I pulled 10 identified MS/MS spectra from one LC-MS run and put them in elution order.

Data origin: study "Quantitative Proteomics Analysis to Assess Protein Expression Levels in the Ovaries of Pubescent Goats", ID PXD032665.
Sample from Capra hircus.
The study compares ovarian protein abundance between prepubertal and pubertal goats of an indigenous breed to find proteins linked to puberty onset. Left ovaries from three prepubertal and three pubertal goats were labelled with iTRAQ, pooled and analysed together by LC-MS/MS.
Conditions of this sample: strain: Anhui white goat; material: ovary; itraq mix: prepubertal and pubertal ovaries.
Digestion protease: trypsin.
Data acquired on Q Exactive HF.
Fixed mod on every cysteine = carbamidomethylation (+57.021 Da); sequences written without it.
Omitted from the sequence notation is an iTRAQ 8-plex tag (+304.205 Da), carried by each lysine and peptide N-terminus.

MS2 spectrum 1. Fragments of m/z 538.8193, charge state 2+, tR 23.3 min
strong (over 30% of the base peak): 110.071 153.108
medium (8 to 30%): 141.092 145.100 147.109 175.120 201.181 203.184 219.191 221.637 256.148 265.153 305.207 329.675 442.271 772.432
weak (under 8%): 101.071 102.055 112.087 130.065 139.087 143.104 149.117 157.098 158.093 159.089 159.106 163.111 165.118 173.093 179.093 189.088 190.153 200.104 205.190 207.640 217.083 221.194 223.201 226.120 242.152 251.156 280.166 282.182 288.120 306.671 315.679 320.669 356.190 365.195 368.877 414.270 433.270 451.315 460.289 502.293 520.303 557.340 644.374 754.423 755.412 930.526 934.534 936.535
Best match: QSPLATR - fairly confident
Mods: only the fixed ones
Calculated mass: 1075.6293 Da
Bonds covered: 4 of 6
Interpreted peaks: y1+ at 175.120 | y4-H2O+ at 442.271 | y5+ at 557.340 | y6+ at 644.374 | b1+ at 433.270 | b2+ at 520.303 | immonium Q at 101.071 | y1-NH3+ at 158.093 | immonium R-NH3 at 112.087 | b2-H2O+ at 502.293 | y4+ at 460.289

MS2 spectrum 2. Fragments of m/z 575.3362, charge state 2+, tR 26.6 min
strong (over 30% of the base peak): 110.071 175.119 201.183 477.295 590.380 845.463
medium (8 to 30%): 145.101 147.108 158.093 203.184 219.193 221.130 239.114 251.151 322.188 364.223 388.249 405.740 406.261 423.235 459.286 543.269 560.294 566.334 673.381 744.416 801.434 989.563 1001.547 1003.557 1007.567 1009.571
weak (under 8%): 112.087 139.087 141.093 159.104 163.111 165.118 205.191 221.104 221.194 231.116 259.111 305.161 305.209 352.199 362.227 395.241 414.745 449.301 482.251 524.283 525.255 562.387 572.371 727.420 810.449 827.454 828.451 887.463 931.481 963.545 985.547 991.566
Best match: TALHTFR - confident
Mods: only the fixed ones
Calculated mass: 1148.6609 Da
Bonds covered: 6 of 6
Interpreted peaks: immonium H at 110.071 | y1+ at 175.119 | b3+ at 590.380 | b2+ at 477.295 | y6+ at 744.416 | y3+ at 423.235 | int HT at 239.114 | y4+ at 560.294 | y2+ at 322.188 | y4-NH3+ at 543.269 | b4++ at 364.223 | y1-NH3+ at 158.093 | b1+ at 406.261 | b5-H2O++ at 405.740 | y5+ at 673.381 | int LH at 251.151 | b2-H2O+ at 459.286 | parent-H2O++ at 566.334 | b5++ at 414.745 | a3+ at 562.387 | immonium R-NH3 at 112.087 | int HT-H2O at 221.104 | y2-NH3+ at 305.161 | a2+ at 449.301 | b3-H2O+ at 572.371 | int LHT at 352.199

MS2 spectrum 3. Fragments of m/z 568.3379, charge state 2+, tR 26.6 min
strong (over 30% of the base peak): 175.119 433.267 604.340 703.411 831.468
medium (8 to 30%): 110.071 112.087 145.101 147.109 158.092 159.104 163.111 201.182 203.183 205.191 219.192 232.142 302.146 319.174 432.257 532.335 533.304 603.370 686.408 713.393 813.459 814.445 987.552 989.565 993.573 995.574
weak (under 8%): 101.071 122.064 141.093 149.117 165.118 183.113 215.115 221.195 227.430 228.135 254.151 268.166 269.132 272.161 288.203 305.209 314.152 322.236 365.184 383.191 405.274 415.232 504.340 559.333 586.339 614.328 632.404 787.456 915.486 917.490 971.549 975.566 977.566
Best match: QVATLSGR - confident
Mods: only the fixed ones
Calculated mass: 1134.6664 Da
Bonds covered: 7 of 7
Interpreted peaks: b1+ at 433.267 | y7+ at 703.411 | y6+ at 604.340 | y1+ at 175.119 | y1-NH3+ at 158.092 | b2+ at 532.335 | y3-NH3+ at 302.146 | y5+ at 533.304 | immonium R-NH3 at 112.087 | y3+ at 319.174 | y4+ at 432.257 | b3+ at 603.370 | y2+ at 232.142 | b4-H2O+ at 686.408 | a1+ at 405.274 | y4-NH3+ at 415.232 | y2-NH3+ at 215.115 | a2+ at 504.340 | parent-H2O++ at 559.333 | immonium Q at 101.071 | int VAT at 272.161 | int VAT-H2O at 254.151

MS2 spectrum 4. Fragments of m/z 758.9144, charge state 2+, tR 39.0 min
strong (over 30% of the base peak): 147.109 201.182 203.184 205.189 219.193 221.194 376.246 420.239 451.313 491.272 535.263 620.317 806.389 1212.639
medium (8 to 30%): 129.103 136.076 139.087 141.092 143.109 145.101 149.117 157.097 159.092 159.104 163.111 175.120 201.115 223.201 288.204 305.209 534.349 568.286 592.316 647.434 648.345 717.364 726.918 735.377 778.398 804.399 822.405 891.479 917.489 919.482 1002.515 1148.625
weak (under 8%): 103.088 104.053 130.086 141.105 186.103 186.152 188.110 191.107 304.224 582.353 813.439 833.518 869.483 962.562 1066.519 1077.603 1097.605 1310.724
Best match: ADEWLM[Oxidation]K - confident
Mods: oxidation on M6
Calculated mass: 1515.8217 Da
Bonds covered: 6 of 6
Interpreted peaks: b2+ at 491.272 | b3+ at 620.317 | y1+ at 451.313 | b4+ at 806.389 | b1+ at 376.246 | tag ion at 305.209 | a4+ at 778.398 | b5+ at 919.482 | y2-CH4SO+ at 534.349 | immonium W at 159.092 | y3-CH4SO+ at 647.434 | a3+ at 592.316 | b6-CH4SO+ at 1002.515 | a5+ at 891.479 | immonium M at 104.053

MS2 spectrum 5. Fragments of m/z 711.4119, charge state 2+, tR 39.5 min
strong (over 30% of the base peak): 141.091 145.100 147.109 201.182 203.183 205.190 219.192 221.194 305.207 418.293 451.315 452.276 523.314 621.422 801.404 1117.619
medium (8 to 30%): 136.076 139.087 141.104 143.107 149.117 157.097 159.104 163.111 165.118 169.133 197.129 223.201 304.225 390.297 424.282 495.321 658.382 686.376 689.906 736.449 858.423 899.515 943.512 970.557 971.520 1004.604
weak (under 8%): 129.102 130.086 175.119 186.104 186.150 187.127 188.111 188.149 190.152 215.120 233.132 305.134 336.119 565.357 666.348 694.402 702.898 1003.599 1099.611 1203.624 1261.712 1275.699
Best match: FAYDGLK - confident
Mods: only the fixed ones
Calculated mass: 1420.8176 Da
Bonds covered: 6 of 6
Interpreted peaks: b1+ at 452.276 | y1+ at 451.315 | b2+ at 523.314 | b4+ at 801.404 | y3+ at 621.422 | a1+ at 424.282 | b5+ at 858.423 | immonium Y at 136.076 | b3+ at 686.376 | a2+ at 495.321 | y4+ at 736.449 | b6+ at 971.520 | y6+ at 970.557 | a3+ at 658.382 | y5+ at 899.515 | a6+ at 943.512 | parent-NH3++ at 702.898 | int YDG at 336.119

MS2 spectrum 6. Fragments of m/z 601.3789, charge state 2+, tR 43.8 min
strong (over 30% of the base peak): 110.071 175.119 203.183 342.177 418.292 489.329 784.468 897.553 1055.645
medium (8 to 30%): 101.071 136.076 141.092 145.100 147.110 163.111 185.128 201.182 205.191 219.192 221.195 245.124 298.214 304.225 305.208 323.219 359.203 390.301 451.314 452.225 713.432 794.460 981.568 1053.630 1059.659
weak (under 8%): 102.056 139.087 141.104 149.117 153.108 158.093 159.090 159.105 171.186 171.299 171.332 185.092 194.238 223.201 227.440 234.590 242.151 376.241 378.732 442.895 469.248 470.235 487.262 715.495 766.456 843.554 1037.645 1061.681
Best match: LALIQPSR - fairly confident
Mods: only the fixed ones
Calculated mass: 1200.7497 Da
Bonds covered: 5 of 7
Interpreted peaks: y7+ at 784.468 | y1+ at 175.119 | b1+ at 418.292 | y3-NH3+ at 342.177 | b2+ at 489.329 | y3+ at 359.203 | y6+ at 713.432 | int ALI at 298.214 | a1+ at 390.301 | immonium Q at 101.071 | y2-NH3+ at 245.124 | y1-NH3+ at 158.093 | y4-NH3+ at 470.235 | b5+ at 843.554 | y4+ at 487.262 | b4+ at 715.495 | y4-H2O+ at 469.248 | y7-H2O+ at 766.456

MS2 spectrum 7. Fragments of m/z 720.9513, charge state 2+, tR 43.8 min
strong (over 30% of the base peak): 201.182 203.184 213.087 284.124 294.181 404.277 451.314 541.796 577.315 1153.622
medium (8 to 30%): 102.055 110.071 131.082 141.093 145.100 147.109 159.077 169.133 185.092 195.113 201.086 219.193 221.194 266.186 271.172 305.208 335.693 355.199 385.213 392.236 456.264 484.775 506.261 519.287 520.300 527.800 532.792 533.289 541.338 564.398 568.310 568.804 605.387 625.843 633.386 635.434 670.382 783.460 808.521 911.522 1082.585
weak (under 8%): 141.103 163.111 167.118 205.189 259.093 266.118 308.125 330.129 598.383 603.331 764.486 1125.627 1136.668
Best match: TNLPIFK - fairly confident
Mods: only the fixed ones
Calculated mass: 1439.8962 Da
Bonds covered: 4 of 6
Interpreted peaks: y1+ at 451.314 | b2+ at 520.300 | b3+ at 633.386 | y4+ at 808.521 | tag ion at 305.208 | a3+ at 605.387 | y2+ at 598.383
Probable co-eluting peptide: VHELQGNAPPVPDAVSAEEALK (4+), giving b2+ at 541.338 | y2+ at 564.398 | y3+ at 635.434 | b3+ at 670.382 | b4+ at 783.460 | b5+ at 911.522 | b7+ at 1082.585 | b8+ at 1153.622

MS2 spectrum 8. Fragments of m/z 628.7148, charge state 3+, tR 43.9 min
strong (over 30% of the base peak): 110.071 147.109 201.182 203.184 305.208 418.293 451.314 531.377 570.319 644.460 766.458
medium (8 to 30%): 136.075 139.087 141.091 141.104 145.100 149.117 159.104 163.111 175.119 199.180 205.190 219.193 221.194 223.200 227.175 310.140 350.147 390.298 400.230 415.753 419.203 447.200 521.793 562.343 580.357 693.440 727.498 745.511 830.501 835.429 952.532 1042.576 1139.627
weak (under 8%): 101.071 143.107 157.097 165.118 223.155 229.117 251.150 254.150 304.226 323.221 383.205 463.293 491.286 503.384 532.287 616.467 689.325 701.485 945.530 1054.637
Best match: ILLTPPDHLEK - confident
Mods: only the fixed ones
Calculated mass: 1883.1342 Da
Bonds covered: 10 of 10
Interpreted peaks: immonium H at 110.071 | b1+ at 418.293 | b2+ at 531.377 | y7++ at 570.319 | b3+ at 644.460 | tag ion at 305.208 | y1+ at 451.314 | y2+ at 580.357 | int PPD at 310.140 | y3+ at 693.440 | b4+ at 745.511 | b4-H2O+ at 727.498 | a1+ at 390.298 | y4++ at 415.753 | y4+ at 830.501 | int LL at 227.175 | int LL-CO at 199.180 | y7+ at 1139.627 | y2-H2O+ at 562.343 | y6++ at 521.793 | y6+ at 1042.576 | b7+ at 1054.637 | int HL-CO at 223.155 | int HL at 251.150 | a3+ at 616.467 | a2+ at 503.384 | int PPDHLE at 689.325 | y5+ at 945.530

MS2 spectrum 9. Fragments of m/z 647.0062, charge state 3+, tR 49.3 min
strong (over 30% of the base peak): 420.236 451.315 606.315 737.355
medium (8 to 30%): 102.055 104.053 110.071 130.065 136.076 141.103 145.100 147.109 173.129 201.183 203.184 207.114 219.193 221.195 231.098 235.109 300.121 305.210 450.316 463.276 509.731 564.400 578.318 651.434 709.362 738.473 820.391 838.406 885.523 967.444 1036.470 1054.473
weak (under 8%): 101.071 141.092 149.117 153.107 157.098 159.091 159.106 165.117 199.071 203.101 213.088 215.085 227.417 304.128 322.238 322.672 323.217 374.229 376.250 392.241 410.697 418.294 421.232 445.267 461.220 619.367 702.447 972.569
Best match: DWMTESFSSLK - confident
Mods: only the fixed ones
Calculated mass: 1938.0018 Da
Bonds covered: 10 of 10
Interpreted peaks: y1+ at 451.315 | b1+ at 420.236 | b2+ at 606.315 | b3+ at 737.355 | y4+ at 738.473 | b6-H2O+ at 1036.470 | y2+ at 564.400 | immonium E at 102.055 | y3+ at 651.434 | tag ion at 305.210 | b4-H2O+ at 820.391 | a2+ at 578.318 | b5+ at 967.444 | b4+ at 838.406 | immonium M at 104.053 | int SF-CO at 207.114 | b6+ at 1054.473 | a3+ at 709.362 | y5+ at 885.523 | int SF at 235.109 | int TE at 231.098 | immonium W at 159.091 | int TE-H2O at 213.088 | a1+ at 392.241 | y6+ at 972.569 | int TE-CO at 203.101

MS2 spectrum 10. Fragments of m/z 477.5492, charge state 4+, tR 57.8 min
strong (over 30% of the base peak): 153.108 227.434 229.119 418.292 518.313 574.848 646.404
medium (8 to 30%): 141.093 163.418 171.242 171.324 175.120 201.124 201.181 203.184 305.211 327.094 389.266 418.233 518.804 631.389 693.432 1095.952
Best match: LIDLLEEGLKR - confident
Mods: only the fixed ones
Calculated mass: 1906.1713 Da
Bonds covered: 6 of 10
Interpreted peaks: b1+ at 418.292 | b3+ at 646.404 | y6++ at 518.313 | y7++ at 574.848 | int ID at 229.119 | int ID-CO at 201.124 | tag ion at 305.211 | y8++ at 631.389 | y1+ at 175.120 | y4++ at 389.266